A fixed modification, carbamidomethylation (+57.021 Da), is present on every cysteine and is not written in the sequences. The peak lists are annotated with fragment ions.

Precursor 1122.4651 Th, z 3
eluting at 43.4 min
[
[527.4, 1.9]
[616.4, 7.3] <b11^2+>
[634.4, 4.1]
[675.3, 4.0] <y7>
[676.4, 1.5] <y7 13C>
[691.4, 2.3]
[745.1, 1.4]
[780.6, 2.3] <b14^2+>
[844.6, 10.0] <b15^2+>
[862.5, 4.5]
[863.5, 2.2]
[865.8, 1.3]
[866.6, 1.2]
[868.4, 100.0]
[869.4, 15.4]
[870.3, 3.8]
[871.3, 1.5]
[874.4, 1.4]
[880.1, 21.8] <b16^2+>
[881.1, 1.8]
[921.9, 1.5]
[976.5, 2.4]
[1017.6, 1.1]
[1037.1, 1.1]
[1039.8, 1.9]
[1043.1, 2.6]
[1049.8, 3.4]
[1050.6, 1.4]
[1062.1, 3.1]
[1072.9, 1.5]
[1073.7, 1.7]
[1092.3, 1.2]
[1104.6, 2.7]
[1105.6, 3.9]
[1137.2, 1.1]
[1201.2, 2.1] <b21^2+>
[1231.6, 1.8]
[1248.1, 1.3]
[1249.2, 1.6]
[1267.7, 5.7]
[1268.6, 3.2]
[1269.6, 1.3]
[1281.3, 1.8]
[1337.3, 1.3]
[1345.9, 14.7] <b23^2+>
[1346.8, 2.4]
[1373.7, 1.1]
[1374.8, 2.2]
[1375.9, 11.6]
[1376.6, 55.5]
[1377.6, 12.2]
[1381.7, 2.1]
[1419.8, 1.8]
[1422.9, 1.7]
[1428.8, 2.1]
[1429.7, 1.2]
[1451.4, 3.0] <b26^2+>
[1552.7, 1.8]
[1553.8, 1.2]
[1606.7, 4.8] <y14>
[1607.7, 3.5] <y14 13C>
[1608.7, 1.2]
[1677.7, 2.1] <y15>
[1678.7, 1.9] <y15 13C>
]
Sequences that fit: {"RLAADGRSCEDPCAQAPCEQQCEPGGPQGY with an M+1 precursor": "75%", "RLAADGRSCEDPCAQAPCEQ(+0.98)QCEPGGPQGY": "5%"}
Precursor neutral mass: 3364.373 Da (M+1 peak)

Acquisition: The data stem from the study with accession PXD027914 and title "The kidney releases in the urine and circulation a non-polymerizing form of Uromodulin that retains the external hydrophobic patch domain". The sample under study is from Homo sapiens. Conditions of this sample: method: Orbitrap Fusion Lumos, chymotrypsin digest, CID. The proteins were cleaved with chymotrypsin. Fragmentation: CID. Fragment masses are of low resolution, good to about 0.5 m/z.